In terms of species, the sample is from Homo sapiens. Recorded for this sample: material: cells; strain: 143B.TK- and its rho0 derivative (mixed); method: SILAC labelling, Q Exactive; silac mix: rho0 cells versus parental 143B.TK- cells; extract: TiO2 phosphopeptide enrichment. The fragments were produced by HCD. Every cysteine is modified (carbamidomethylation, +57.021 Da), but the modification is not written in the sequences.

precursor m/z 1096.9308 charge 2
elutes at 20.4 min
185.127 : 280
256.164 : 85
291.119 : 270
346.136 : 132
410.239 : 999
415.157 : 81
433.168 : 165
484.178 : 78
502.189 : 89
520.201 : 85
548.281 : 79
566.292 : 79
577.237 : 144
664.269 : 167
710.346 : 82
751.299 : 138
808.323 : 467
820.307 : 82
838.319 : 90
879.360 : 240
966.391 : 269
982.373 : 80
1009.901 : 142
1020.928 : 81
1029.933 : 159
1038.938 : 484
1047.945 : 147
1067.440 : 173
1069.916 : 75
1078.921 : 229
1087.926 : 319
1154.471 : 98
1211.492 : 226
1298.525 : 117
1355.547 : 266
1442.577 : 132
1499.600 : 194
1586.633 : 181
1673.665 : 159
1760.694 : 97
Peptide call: GGSSSGSSSGGSSGGSSGGSSGN(deam)SGGSR (about even, 60%) / GGSSSGSSSGSGSGGSSGGSSGN(deam)SGGSR (less likely, 25%)
Observed mass: 2191.847 Da
Peak assignments (best match):
  1087.926 p-H2O²⁺
  1211.492 y15
  1499.600 y19
  1586.633 y20
  433.168 b6
  1673.665 y21
  1442.577 y18
  1298.525 y16
  1154.471 y14
  1760.694 y22
  502.189 b7-H2O
  520.201 b7
  415.157 b6-H2O
  982.373 b13